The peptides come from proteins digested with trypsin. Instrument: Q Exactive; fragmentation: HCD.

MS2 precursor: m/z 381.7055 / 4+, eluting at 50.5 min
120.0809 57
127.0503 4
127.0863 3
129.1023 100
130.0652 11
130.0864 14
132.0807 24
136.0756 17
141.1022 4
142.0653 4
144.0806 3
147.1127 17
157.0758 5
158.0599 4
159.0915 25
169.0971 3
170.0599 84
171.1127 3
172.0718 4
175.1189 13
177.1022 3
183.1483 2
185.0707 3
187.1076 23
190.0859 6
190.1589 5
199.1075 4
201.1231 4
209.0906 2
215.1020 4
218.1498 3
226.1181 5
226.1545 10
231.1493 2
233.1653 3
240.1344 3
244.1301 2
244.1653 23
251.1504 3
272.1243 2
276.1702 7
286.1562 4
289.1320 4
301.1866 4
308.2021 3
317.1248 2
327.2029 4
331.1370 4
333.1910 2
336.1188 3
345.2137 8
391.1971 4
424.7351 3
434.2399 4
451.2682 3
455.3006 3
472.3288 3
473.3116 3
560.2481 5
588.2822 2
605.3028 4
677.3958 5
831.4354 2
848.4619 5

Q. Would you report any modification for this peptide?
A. No modification to report.

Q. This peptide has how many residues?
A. Residues: 13.

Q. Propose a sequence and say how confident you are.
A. WFKDVGNGFKTPK
P(correct): 0.99

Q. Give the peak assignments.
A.
- Imm-F, 120.0809
- y1-18, 129.1023
- y1-17, 130.0864
- y1, 147.1127
- Imm-W, 159.0915
- y2-18, 226.1545
- y2, 244.1653
- internal DVG, 272.1243
- y3-18, 327.2029
- internal GFK, 333.1910
- y3, 345.2137
- internal FKD, 391.1971
- y8^2+, 424.7351
- internal GFKT, 434.2399
- y4-18, 455.3006
- y4, 473.3116
- b4-17, 560.2481
- y6, 677.3958
- y8-17, 831.4354
- y8, 848.4619

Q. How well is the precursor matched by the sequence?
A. The computed m/z is 381.7056; the error is therefore -0.2 ppm.